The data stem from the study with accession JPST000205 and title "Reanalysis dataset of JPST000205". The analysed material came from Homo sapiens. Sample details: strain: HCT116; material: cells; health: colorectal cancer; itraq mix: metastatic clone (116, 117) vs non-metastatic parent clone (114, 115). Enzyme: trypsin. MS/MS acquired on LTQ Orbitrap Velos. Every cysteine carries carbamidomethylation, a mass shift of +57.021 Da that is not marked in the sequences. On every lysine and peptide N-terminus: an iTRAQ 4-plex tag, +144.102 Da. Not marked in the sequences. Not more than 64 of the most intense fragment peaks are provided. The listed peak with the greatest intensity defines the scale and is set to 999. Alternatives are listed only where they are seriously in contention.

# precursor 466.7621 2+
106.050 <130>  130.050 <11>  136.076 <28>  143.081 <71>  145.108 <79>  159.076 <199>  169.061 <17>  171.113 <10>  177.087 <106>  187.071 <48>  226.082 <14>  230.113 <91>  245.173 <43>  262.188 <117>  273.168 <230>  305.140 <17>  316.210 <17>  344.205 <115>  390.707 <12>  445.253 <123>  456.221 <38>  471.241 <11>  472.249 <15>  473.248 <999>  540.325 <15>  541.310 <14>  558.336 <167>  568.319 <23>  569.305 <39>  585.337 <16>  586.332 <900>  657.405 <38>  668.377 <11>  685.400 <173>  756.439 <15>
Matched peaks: y1 106.050; y2 177.087; b1 273.168; b2 344.205; b3 473.248; b4 586.332; b5 685.400; b6 756.439; y2-H2O 159.076; y3-H2O 230.113; b3-NH3 456.221; b4-H2O 568.319; b4-NH3 569.305; b5-NH3 668.377; a1 245.173; a2 316.210; a3 445.253; a4 558.336; a5 657.405; int AA 143.081; int VA 171.113; intact tag 145.108
Rank 1: QAELVAAS
Certainty: confident
Intensity explained: 92%
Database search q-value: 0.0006
Species: Homo sapiens
Order not shown by the fragments: none